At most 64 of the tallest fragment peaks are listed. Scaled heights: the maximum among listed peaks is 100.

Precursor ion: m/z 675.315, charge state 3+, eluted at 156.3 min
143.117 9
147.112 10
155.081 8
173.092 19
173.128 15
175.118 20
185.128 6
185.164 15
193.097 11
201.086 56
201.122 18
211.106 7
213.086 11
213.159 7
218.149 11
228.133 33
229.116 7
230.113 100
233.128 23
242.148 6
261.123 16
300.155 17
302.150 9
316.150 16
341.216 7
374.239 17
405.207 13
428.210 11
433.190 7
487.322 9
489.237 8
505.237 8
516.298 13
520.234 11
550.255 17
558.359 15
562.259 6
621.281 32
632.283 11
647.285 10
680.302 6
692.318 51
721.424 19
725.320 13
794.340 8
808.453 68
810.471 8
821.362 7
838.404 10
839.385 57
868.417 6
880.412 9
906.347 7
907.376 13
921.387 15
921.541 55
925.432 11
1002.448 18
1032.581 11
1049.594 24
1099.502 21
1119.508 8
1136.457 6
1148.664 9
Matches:
  FDK[+114.0317]GYISPYFATDTER [0.85]
Chemical formula: C93H130N20O31
Monoisotopic mass: 2022.9211 Da
Explained intensity: 25%
Bond coverage: 10 of 15
Observed mass: 2022.923 Da
Order taken from the database: F1-Y5, T14-E15
Marked peaks:
| m/z | ion |
|---|---|
| 175.118 | y1 +R |
| 405.207 | y3 +TE |
| 520.234 | y4 +D |
| 621.281 | y5 +T |
| 692.318 | y6 +A |
| 839.385 | y7 +F |
| 1002.448 | y8 +Y |
| 1099.502 | y9 +P |
| 550.255 | y9++ |
| 725.320 | b5 |
| 838.404 | b6 +I |
| 925.432 | b7 +S |
| 821.362 | b6-NH3 |

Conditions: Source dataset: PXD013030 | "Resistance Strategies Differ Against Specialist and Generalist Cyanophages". The sample: organism: Synechococcus; treatment: cyanophage infection. The digest was prepared with trypsin. Instrument = Q Exactive; fragmentation = HCD.